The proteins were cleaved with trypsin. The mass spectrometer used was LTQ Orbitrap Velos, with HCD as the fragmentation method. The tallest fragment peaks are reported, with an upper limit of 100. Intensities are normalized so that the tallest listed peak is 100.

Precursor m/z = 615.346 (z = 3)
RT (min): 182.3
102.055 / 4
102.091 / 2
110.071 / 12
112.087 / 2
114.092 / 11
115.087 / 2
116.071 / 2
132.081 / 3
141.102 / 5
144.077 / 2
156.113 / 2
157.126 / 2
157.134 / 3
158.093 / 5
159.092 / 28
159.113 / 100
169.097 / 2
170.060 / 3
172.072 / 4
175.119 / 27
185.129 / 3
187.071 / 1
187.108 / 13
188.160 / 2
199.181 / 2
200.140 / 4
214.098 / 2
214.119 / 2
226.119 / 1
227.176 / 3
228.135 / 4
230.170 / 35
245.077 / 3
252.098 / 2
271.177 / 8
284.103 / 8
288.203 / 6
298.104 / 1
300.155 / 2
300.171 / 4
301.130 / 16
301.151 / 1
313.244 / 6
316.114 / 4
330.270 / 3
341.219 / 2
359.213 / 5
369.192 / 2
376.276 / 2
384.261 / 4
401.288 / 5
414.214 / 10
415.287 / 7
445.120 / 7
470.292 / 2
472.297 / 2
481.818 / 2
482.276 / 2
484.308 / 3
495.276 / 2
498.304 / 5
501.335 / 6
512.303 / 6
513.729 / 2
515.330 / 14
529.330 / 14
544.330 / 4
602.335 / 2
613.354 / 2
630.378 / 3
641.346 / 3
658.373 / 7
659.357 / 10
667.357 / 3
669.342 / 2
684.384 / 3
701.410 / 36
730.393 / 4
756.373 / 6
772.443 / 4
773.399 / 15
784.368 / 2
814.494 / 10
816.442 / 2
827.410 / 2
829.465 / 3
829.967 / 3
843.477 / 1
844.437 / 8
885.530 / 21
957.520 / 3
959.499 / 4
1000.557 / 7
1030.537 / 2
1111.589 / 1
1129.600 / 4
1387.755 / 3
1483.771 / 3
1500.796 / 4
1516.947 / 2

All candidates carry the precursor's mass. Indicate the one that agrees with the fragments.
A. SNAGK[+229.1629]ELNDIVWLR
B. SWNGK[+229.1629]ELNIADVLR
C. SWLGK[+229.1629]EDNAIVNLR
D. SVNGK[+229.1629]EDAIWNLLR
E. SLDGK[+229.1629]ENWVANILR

D, SVNGK[+229.1629]EDAIWNLLR. Series b and y, matched ions: 3 for A, 2 for B, 2 for C, 15 for D and 4 for E.

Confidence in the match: near certain
Fragment ions:
159.113: a2
701.410: y5
230.170: whole tag
159.092: Imm-W
175.119: y1
885.530: y7
301.130: internal-WN
529.330: internal-NGK[+229.1629]
515.330: y4
187.108: b2
814.494: y6
414.214: internal-IWN
659.357: internal-GK[+229.1629]ED
271.177: y2-NH3
1000.557: y8
658.373: internal-NGK[+229.1629]E
415.287: internal-GK[+229.1629]
288.203: y2
401.288: y3
158.093: y1-NH3
498.304: y4-NH3
172.072: internal-NG
1129.600: y9
384.261: y3-NH3
959.499: b7
544.330: internal-GK[+229.1629]E
316.114: internal-EDA
200.140: internal-NL-CO
300.171: internal-IW
102.055: Imm-E
228.135: internal-NL
772.443: y11(2+)
829.967: y12(2+) iso1
227.176: internal-LL
829.465: y12(2+)
185.129: internal-AI
245.077: internal-ED
157.134: internal-AI-CO
684.384: y5-NH3
199.181: internal-LL-CO
112.087: Imm-R-NH3
602.335: internal-K[+229.1629]ED
341.219: internal-NLL
300.155: internal-DAI
169.097: b2-H2O
214.119: internal-VN
144.077: internal-NG-CO
1030.537: b8
187.071: internal-DA
1111.589: y9-H2O
301.151: b3
298.104: internal-EDA-H2O